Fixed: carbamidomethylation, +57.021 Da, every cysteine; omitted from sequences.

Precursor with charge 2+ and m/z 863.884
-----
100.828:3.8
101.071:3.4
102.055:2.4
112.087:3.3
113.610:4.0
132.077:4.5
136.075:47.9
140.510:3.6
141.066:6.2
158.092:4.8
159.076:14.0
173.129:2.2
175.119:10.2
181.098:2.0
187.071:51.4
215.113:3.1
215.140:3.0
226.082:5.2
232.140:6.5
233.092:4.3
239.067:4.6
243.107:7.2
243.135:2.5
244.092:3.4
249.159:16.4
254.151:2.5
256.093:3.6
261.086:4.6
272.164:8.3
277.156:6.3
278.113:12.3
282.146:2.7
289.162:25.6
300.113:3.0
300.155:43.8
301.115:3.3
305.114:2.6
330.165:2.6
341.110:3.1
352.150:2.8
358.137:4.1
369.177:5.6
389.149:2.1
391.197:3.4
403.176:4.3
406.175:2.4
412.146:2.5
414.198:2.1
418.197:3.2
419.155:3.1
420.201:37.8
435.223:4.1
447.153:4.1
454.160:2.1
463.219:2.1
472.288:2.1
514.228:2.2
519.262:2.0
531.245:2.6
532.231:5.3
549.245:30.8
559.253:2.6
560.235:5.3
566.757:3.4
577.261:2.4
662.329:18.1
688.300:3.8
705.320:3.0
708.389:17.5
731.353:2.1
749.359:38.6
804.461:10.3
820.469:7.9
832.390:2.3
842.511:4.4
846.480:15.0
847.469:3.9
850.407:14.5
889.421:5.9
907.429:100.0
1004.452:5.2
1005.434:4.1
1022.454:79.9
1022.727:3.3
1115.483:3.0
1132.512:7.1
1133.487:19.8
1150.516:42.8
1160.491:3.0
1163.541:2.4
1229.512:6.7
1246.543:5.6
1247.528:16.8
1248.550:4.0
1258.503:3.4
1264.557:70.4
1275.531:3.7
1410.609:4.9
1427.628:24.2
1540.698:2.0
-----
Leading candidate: GELYNQDGTSLEMGGR
Confidence in the match: secure, 99%
Modified residues: none | Chemical formula: C70H111N21O28S | Cleavages seen: 14 of 15 | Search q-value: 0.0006 | Precursor neutral mass: 1725.753 Da | Order taken from the database: G1-E2
Fragment matches: 101.071 Q immonium, 102.055 E immonium, 112.087 R-NH3 immonium, 136.075 Y immonium, 158.092 y1-NH3, 159.076 a2, 175.119 y1, 187.071 b2, 215.113 y2-NH3, 215.140 int EL-CO, 232.140 y2, 243.107 int NQ, 243.135 int EL, 244.092 int QD, 249.159 int LY-CO, 272.164 a3, 277.156 int LY, 278.113 int YN, 282.146 b3-H2O, 289.162 y3, 300.155 b3, 301.115 int QDG, 330.165 int SLE, 358.137 int NQD, 391.197 int LYN, 403.176 y4-NH3, 406.175 int YNQ, 420.201 y4, 435.223 a4, 463.219 b4, 549.245 y5, 559.253 b5-H2O, 560.235 b5-NH3, 566.757 y11-H2O++, 577.261 b5, 662.329 y6, 705.320 b6, 731.353 y7-H2O, 749.359 y7, 832.390 y8-H2O, 850.407 y8, 889.421 y9-H2O, 907.429 y9, 1004.452 y10-H2O, 1005.434 y10-NH3, 1022.454 y10, 1132.512 y11-H2O, 1133.487 y11-NH3, 1150.516 y11, 1246.543 y12-H2O, 1247.528 y12-NH3, 1264.557 y12, 1427.628 y13, 1540.698 y14

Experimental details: The study covers Vibrio anguillarum and Elsinorevirus NO16. Sample details: strain: NO16; material: purified virions; extract: S-Trap trypsin digestion; genome: MH730557. The digest was prepared with trypsin. Instrument used: Orbitrap Exploris 240. Fragmentation used: HCD.